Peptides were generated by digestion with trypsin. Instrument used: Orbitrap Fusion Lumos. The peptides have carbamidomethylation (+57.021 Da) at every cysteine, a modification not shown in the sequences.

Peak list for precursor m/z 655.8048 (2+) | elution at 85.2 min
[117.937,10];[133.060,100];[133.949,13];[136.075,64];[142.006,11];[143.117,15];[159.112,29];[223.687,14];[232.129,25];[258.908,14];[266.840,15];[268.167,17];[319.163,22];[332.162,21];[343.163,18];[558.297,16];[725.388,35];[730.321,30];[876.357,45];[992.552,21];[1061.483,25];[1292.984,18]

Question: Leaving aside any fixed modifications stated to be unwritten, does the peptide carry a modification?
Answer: No reportable modification.

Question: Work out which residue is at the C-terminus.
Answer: Asparagine [N].

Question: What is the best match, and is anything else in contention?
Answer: QVDLCNYVSVN
Conf.: 0.99
Could also be: none

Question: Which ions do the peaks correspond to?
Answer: 133.060 y1, 136.075 immonium Y, 232.129 y2, 319.163 y3, 343.163 b3, 730.321 b6, 876.357 b7-NH3, 1061.483 b9-H2O

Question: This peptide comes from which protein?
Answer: Retinoid isomerohydrolase (RPE65, Q16518), residues 165 to 175.